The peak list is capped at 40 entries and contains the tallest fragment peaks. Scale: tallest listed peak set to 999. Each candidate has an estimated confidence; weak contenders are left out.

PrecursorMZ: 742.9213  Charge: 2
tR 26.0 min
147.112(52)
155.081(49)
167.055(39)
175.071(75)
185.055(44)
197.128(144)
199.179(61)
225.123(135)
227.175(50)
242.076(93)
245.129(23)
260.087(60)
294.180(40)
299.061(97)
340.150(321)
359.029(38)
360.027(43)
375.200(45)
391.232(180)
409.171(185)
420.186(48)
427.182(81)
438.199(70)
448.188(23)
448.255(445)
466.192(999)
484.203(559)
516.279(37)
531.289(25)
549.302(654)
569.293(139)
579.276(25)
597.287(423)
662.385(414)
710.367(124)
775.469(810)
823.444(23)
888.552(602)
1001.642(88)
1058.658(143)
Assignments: [(147.112, "y1+ +K"), (294.180, "y2+ +F"), (391.232, "y3+ +P"), (448.255, "y4+ +G"), (549.302, "y5+ +T"), (662.385, "y6+ +I"), (775.469, "y7+ +L"), (888.552, "y8+ +I"), (1001.642, "y9+ +L"), (1058.658, "y10+ +G"), (225.123, "b2+ +(pyro)-QL"), (340.150, "b3+ +D"), (427.182, "b4+ +S"), (484.203, "b5+ +G"), (597.287, "b6+ +L"), (710.367, "b7+ +I"), (531.289, "y5-H2O+"), (409.171, "b4-H2O+"), (466.192, "b5-H2O+"), (579.276, "b6-H2O+"), (197.128, "a2+"), (569.293, "a6+"), (155.081, "internal-GP"), (199.179, "internal-LI-CO"), (227.175, "internal-LI"), (242.076, "internal-DSG-H2O"), (245.129, "internal-PF"), (260.087, "internal-DSG")]
Matches:
1. (pyro)-QLDSGLILITGPFK, 99%
Cleavages seen: 12 of 13
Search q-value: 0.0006

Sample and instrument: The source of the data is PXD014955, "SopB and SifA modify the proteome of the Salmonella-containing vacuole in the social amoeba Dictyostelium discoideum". The study's record names Dictyostelium discoideum and Salmonella enterica subsp. enterica serovar Typhimurium str. 14028S. The study asks how the Salmonella Typhimurium effectors SopB and SifA remodel the Salmonella-containing vacuole in the amoeba Dictyostelium discoideum. Fractions enriched in the vacuoles were isolated from amoebae infected with wild-type, sopB or sifA bacteria and analysed by gel-fractionated shotgun proteomics. Recorded for this sample: fraction: gel slice 1. The sample was digested using trypsin. Measured on Q Exactive (HCD).